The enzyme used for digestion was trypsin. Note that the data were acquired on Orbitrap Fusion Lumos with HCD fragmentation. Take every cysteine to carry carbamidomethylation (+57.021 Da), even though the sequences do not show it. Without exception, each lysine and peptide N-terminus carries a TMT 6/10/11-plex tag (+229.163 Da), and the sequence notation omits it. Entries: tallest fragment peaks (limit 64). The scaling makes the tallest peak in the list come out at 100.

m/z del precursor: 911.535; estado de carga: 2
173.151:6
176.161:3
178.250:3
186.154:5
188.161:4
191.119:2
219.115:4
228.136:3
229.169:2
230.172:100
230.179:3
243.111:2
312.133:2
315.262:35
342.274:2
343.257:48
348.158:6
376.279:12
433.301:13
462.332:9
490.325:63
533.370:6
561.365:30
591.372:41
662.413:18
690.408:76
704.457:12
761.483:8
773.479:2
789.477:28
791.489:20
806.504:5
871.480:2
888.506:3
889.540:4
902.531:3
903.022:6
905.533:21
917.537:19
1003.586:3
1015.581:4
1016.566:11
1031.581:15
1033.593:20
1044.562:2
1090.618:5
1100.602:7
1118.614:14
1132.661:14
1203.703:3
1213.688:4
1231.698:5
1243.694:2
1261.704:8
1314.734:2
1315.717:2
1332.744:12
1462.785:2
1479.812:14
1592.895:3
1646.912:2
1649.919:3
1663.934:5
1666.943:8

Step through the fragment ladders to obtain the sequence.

The precursor's neutral mass is 1821.055 Da, given m/z 911.535 and charge 2+.

y series from the C-terminal end, starting value H2O + H+ (19.018):
y1 376.279: +357.261 = K(+229.16)
y2 433.301: +57.022 = G
y4 591.372: +158.071 = possibly A + S, or G + T
y5 704.457: +113.085 = L/I
y6 791.489: +87.032 = S
y7 905.533: +114.044 = N
y8 1033.593: +128.060 = Q
y9 1132.661: +99.068 = V
y10 1261.704: +129.043 = E
y12 1479.812: +218.108 = possibly A + F
Delta mass, final y ion to intact peptide (MH+): 342.25 = L/I with the terminal +229.16

b ladder, read from the N-terminal end, beginning with a proton (1.007):
b1 343.257: +342.250 = L/I with the terminal +229.16
b2 490.325: +147.068 = F
b3 561.365: +71.040 = A
b4 690.408: +129.043 = E
b5 789.477: +99.069 = V
b6 917.537: +128.060 = Q
b7 1031.581: +114.044 = N
b8 1118.614: +87.033 = S
b9 1231.698: +113.084 = L/I
b10 1332.744: +101.046 = T
MH+ - H2O - last b ion: 471.31 = possibly K(+229.16) + N

From b 1332.744, y 433.301 and the neutral mass: 57.03 = G

The peptide in the match is IFAEVQNSITGGK, at 1821.040 Da by calculation. Caveat: nothing in these steps tells L from I.

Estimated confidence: almost certain, 99%
Annotation:
m/z 191.119: internal FA-CO
m/z 219.115: internal FA
m/z 228.136: internal VQ
m/z 230.172: tag ion
m/z 243.111: internal QN
m/z 315.262: a1
m/z 343.257: b1
m/z 348.158: internal FAE
m/z 376.279: y1
m/z 433.301: y2
m/z 462.332: a2
m/z 490.325: b2
m/z 533.370: a3
m/z 561.365: b3
m/z 591.372: y4
m/z 662.413: a4
m/z 690.408: b4
m/z 704.457: y5
m/z 761.483: a5
m/z 773.479: y6-H2O
m/z 789.477: b5
m/z 791.489: y6
m/z 888.506: y7-NH3
m/z 889.540: a6
m/z 902.531: precursor-H2O 2+
m/z 903.022: precursor-NH3 2+
m/z 905.533: y7
m/z 917.537: b6
m/z 1003.586: a7
m/z 1015.581: y8-H2O
m/z 1016.566: y8-NH3
m/z 1031.581: b7
m/z 1033.593: y8
m/z 1090.618: a8
m/z 1100.602: b8-H2O
m/z 1118.614: b8
m/z 1132.661: y9
m/z 1203.703: a9
m/z 1213.688: b9-H2O
m/z 1231.698: b9
m/z 1243.694: y10-H2O
m/z 1261.704: y10
m/z 1314.734: b10-H2O
m/z 1315.717: b10-NH3
m/z 1332.744: b10
m/z 1462.785: y12-NH3
m/z 1479.812: y12